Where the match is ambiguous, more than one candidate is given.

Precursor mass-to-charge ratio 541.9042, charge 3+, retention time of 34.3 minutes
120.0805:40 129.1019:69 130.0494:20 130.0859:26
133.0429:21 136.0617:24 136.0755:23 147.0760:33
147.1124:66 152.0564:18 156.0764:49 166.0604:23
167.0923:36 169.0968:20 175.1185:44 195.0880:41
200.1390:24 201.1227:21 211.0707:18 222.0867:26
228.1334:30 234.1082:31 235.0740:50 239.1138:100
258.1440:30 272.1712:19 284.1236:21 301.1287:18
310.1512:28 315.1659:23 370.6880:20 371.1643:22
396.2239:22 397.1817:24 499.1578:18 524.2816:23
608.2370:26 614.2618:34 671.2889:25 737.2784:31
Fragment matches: y1 147.0760; y2 234.1082; y3 371.1643; y5 671.2889; y10^2 614.2618; b2 239.1138; b3 310.1512; b4 397.1817; y1-NH3 130.0494; internal-PAD 284.1236; Imm-C(cam) 133.0429; Imm-Y 136.0755
Best candidate: THASPADLC(cam)HYHSQ [99%]
Mods: carbamidomethylation on C9
Chemical formula: C68H98N22O23S
Cleavages seen: 7 of 13
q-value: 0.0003
Protein's organism: Homo sapiens
Peptide ends: one end was not made by the enzyme

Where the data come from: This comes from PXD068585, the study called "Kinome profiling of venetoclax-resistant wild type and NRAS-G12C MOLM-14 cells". Biological source: Homo sapiens. Recorded for this sample: strain: MOLM-14; material: cells; genotype: NRAS G12C; extract: multiplexed kinase inhibitor bead enrichment. Proteolytic enzyme: trypsin. The spectra come from Q Exactive HF, and fragmentation was by HCD.